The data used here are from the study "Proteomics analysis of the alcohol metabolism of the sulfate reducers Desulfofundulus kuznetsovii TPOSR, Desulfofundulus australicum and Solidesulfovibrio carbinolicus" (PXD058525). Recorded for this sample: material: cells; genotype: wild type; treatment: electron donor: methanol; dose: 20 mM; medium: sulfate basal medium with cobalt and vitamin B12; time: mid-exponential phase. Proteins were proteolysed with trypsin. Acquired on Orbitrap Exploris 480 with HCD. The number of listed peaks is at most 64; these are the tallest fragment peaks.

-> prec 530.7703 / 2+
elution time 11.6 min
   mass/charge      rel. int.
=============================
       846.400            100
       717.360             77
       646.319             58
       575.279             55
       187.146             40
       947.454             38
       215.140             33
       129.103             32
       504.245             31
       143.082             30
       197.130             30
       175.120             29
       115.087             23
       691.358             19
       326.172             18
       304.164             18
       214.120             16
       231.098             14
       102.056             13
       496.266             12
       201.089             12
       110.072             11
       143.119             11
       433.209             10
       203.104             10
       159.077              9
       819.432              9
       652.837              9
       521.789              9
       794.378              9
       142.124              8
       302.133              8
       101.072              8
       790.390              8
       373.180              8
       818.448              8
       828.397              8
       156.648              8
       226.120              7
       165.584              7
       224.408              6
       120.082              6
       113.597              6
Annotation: 175.120: y1 | 304.164: y2 | 433.209: y3 | 504.245: y4 | 575.279: y5 | 646.319: y6 | 717.360: y7 | 846.400: y8 | 947.454: y9 | 215.140: b2 | 828.397: y8-H2O | 197.130: b2-H2O | 326.172: b3-H2O | 187.146: a2 | 115.087: AA-CO internal | 143.082: AA internal | 201.089: EA internal | 203.104: TE-CO internal | 214.120: AAA internal | 231.098: TE internal | 102.056: imm(E)
Best match: LTEAAAAEER (99%)
Mods: none
Elemental formula: C43H73N13O18
Monoisotopic mass: 1059.5197 Da
Error: +6.0 ppm
Precursor neutral mass: 1059.526 Da
Residues the ladder does not order: none